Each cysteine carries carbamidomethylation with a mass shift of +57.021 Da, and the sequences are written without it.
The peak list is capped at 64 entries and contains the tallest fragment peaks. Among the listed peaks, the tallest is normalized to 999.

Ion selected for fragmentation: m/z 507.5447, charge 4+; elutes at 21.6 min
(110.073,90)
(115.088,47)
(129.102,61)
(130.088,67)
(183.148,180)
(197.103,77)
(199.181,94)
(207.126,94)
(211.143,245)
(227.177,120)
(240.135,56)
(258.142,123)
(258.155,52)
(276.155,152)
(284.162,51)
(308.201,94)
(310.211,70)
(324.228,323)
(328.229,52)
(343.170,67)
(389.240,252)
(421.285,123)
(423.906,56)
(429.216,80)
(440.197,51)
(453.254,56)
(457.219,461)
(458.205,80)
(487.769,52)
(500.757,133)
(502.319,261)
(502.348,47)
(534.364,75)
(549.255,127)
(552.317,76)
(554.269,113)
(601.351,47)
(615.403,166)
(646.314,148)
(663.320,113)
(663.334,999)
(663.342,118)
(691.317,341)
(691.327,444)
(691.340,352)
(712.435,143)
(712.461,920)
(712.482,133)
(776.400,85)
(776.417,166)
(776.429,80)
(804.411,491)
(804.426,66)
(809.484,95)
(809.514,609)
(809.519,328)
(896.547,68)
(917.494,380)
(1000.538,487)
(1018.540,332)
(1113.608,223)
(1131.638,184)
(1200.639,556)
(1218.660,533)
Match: GRENPHILTLSPPILLEK
Certainty: 99%
PTMs: none
Formula: C92H155N25O26
Backbone bonds with an ion: 14 of 17
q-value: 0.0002
Measured neutral mass: 2026.150 Da
Residues the ladder does not order: G1-E3, E17-K18
Explained peaks: 276.155 y2; 389.240 y3; 502.319 y4; 615.403 y5; 712.461 y6; 809.514 y7; 896.547 y8; 343.170 b3; 457.219 b4; 554.269 b5; 691.327 b6; 804.411 b7; 917.494 b8; 1018.540 b9; 1131.638 b10; 1218.660 b11; 129.102 y1-H2O; 130.088 y1-NH3; 258.142 y2-H2O; 197.103 b2-NH3; 1000.538 b9-H2O; 1113.608 b10-H2O; 1200.639 b11-H2O; 429.216 a4; 663.334 a6; 776.417 a7; 183.148 int. PI-CO; 199.181 int. IL-CO; 211.143 int. PI; 227.177 int. IL; 308.201 int. PPI; 310.211 int. ILT-H2O; 324.228 int. PIL; 328.229 int. ILT; 421.285 int. PPIL; 534.364 int. PPILL; 110.073 imm H

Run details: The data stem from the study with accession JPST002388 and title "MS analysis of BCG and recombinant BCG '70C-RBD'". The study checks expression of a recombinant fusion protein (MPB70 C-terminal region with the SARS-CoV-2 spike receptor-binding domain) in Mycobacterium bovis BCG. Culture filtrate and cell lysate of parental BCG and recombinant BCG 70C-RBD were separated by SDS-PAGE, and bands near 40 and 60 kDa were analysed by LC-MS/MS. Conditions of this sample: organism: Mycobacterium bovis BCG; medium: Sauton medium; extract: SDS-PAGE gel band, in-gel trypsin digest. Peptides were produced with trypsin as the protease. Instrument of acquisition: TripleTOF 5600.